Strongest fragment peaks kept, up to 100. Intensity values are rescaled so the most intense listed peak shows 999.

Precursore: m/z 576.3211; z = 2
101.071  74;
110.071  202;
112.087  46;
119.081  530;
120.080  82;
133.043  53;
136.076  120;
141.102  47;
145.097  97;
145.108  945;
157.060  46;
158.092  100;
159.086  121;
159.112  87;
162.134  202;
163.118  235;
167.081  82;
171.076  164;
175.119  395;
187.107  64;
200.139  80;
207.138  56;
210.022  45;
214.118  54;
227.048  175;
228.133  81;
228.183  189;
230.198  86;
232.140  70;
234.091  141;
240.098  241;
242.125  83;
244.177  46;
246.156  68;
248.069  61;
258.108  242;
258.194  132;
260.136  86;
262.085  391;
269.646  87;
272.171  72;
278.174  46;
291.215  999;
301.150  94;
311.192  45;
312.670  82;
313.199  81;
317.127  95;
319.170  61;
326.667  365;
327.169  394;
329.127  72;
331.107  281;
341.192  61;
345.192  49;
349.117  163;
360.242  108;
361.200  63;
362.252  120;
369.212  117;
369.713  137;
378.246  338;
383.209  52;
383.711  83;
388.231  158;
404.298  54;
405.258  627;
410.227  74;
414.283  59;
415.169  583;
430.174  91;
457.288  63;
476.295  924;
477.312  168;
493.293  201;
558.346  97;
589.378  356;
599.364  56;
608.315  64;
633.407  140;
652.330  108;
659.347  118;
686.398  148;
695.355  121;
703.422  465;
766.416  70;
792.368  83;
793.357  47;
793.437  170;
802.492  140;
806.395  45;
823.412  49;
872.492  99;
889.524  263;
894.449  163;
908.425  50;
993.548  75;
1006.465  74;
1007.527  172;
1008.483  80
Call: (+144.10)-LAQSDMAK(+144.10)
Estimated confidence: 90%
Runners-up: none
Precursor error: +1.4 ppm
Cleavages seen: 7 of 7
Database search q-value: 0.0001
From protein: Nuclear pore complex protein Nup98-Nup96 (Nup98, Q6PFD9)
Position in protein: 1741-1748
Labelled peaks: {"Imm-Q": 101.071, "intact tag": 145.108, "a1": 230.198, "b1": 258.194, "y1": 291.215, "y2": 362.252, "b3": 457.288, "y3": 493.293, "y4": 608.315, "b5": 659.347, "y5": 695.355, "y6": 823.412, "y7": 894.449}

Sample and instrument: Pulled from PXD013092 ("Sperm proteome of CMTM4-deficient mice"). This one is from Mus musculus. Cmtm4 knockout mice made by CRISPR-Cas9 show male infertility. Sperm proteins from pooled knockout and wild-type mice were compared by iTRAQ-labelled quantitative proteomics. The protease here was trypsin. Tandem mass spectra were obtained on Q Exactive.